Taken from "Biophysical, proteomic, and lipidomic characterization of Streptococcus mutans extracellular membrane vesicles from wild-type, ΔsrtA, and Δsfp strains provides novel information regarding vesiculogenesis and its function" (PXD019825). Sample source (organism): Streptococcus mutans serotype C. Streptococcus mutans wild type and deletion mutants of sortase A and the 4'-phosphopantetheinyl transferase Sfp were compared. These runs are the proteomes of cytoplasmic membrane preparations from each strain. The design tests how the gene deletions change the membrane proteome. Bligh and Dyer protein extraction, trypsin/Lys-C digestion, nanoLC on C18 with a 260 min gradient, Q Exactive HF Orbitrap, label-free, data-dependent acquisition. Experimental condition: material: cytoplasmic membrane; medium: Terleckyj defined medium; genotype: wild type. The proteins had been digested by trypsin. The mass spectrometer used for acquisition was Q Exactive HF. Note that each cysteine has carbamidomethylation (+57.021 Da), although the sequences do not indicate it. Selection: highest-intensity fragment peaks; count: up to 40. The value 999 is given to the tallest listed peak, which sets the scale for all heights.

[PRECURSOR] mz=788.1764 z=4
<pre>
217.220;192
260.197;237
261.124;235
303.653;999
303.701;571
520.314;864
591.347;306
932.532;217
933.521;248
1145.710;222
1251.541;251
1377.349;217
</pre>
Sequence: APSFDDLSTSTEILETGIKVIDLLAPYLK
Probability: 60%
Other candidates: another sequence or form (prob. 40%)
Labelled peaks: 260.197 y2 | 520.314 y4 | 591.347 y5 | 932.532 y8 | 1251.541 b12 | 261.124 int PY